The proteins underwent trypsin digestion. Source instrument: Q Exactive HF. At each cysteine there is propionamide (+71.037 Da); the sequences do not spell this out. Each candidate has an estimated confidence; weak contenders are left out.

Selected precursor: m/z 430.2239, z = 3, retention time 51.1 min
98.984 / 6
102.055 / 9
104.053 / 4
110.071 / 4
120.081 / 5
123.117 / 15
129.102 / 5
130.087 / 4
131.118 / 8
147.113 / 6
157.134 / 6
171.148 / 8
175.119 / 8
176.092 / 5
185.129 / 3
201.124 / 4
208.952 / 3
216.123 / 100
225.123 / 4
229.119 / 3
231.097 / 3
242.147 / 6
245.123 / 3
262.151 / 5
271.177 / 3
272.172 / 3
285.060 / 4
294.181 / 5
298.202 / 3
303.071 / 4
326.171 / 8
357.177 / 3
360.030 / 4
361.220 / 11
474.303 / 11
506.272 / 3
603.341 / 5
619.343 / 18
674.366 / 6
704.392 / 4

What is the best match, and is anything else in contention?
1) LDQPMTEIVSR (99%)

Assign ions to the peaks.
474.30 (y4); 361.22 (y3); 102.06 (immonium E); 175.12 (y1); 262.15 (y2); 603.34 (y5); 104.05 (immonium M); 704.39 (y6); 201.12 (a2); 357.18 (b3); 245.12 (y2-NH3); 229.12 (b2)

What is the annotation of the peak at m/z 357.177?
The ion observed at m/z 357.177 is b3. It represents the first 3 residues (LDQ), charge 1+.

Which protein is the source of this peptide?
Ubiquitin-like modifier-activating enzyme 1 (UBA1, A3KMV5), residues 1011 to 1021.